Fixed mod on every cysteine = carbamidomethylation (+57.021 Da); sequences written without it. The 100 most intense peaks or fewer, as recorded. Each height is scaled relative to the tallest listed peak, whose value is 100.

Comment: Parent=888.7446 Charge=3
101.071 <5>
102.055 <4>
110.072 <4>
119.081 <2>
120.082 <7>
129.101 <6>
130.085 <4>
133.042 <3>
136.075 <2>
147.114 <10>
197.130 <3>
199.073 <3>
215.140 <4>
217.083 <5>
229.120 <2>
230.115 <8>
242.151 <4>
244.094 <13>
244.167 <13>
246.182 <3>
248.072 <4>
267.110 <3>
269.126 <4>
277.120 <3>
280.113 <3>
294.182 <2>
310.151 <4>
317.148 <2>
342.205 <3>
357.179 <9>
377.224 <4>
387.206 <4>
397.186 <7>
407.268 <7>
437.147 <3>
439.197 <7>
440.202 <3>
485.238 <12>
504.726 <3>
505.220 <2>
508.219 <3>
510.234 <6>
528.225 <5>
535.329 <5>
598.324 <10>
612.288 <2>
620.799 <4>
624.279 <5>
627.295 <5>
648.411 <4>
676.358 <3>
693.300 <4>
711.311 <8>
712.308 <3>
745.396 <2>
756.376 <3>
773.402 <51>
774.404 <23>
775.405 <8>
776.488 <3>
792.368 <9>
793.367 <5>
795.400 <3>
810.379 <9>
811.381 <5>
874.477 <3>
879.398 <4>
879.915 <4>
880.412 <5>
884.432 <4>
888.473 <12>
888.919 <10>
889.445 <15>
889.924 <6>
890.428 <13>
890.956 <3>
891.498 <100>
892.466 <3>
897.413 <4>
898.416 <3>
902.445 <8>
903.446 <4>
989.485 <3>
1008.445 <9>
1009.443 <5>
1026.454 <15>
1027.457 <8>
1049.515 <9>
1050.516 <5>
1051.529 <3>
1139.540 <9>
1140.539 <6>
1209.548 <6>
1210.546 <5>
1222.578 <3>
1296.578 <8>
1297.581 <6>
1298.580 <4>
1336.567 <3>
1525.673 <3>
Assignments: 147.11 = y1 +K, 246.18 = y2 +V, 377.22 = y3 +M, 773.40 = y7, 387.21 = y7^2+, 902.45 = y8 +E, 1049.52 = y9 +F, 1209.55 = y10 +C, 1296.58 = y11 +S, 310.15 = b3 +ATH, 439.20 = b4 +E, 510.23 = b5 +A, 624.28 = b6 +N, 711.31 = b7 +S, 810.38 = b8 +V, 897.41 = b9 +S, 1026.45 = b10 +E, 1139.54 = b11 +I, 620.80 = b12^2+ +T, 129.10 = y1-H2O, 130.09 = y1-NH3, 756.38 = y7-NH3, 884.43 = y8-H2O, 693.30 = b7-H2O, 792.37 = b8-H2O, 879.40 = b9-H2O, 1008.45 = b10-H2O, 504.73 = b10-H2O^2+, 505.22 = b10-NH3^2+, 1222.58 = b12-H2O, 612.29 = b12-NH3^2+, 197.13 = internal IT-H2O, 199.07 = internal SE-H2O, 215.14 = internal IT, 217.08 = internal SE, 230.12 = internal TQ, 248.07 = internal SC, 267.11 = internal HE, 269.13 = internal PGN, 277.12 = internal FE, 317.15 = internal TQS, 397.19 = internal PGNQ, 528.23 = internal PGNQM, 627.30 = internal PGNQMV, 101.07 = imm. Q, 102.06 = imm. E, 110.07 = imm. H, 120.08 = imm. F, 133.04 = imm. C(cam), 440.20 = b4 iso1, 712.31 = b7 iso1, 774.40 = y7 iso1, 775.41 = y7 iso2, 793.37 = b8-H2O iso1, 811.38 = b8 iso1, 898.42 = b9 iso1, 903.45 = y8 iso1, 1009.44 = b10-H2O iso1, 1027.46 = b10 iso1, 1050.52 = y9 iso1, 1140.54 = b11 iso1, 1210.55 = y10 iso1, 1297.58 = y11 iso1, 1298.58 = y11 iso2
ID: ATHEANSVSEITQSCFEPGNQMVK (very strong, 99%)
Elemental formula: C110H174N32O41S2; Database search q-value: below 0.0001

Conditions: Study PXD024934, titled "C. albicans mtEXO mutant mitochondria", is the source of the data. Taxon: Candida albicans. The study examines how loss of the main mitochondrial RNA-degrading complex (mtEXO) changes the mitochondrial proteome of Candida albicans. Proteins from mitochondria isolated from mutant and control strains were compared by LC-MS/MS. Sample conditions: material: isolated mitochondria; extract: FASP trypsin digest. Proteins were cut into peptides with trypsin. The spectra come from LTQ Orbitrap Elite, and fragmentation was by HCD.